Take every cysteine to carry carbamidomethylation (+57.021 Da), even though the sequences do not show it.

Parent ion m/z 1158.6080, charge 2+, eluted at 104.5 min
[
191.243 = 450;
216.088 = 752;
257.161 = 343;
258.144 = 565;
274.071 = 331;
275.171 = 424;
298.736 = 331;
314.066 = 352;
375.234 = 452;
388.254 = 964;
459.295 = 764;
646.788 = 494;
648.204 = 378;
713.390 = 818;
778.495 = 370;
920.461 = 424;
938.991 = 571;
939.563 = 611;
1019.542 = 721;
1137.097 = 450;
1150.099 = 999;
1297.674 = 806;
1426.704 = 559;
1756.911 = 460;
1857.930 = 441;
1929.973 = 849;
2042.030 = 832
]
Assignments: 275.171 y_2 +QK, 388.254 y_3 +L, 459.295 y_4 +A, 1019.542 y_9, 713.390 b_6, 939.563 b_8 +IL, 1297.674 b_11 +NED, 1426.704 b_12 +E, 1857.930 b_16, 2042.030 b_18 +AL, 257.161 y_2-H2O, 258.144 y_2-NH3, 920.461 b_16-H2O(2+), 1150.099 precursor-NH3(2+)
Hits:
- TLRNVEILNEDETTQTALQK, probability 0.45
- TIRNVEILNEDETTQTALQK, probability 0.45
Mass alone cannot separate the I and L versions.
Neutral mass: 2315.201 Da

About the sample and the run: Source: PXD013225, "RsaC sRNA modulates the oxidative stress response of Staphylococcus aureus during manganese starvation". The sample analysed here came from Staphylococcus aureus. The sample: material: cytoplasmic proteins; method: label-free nanoLC-MS/MS. Protein cleavage by trypsin.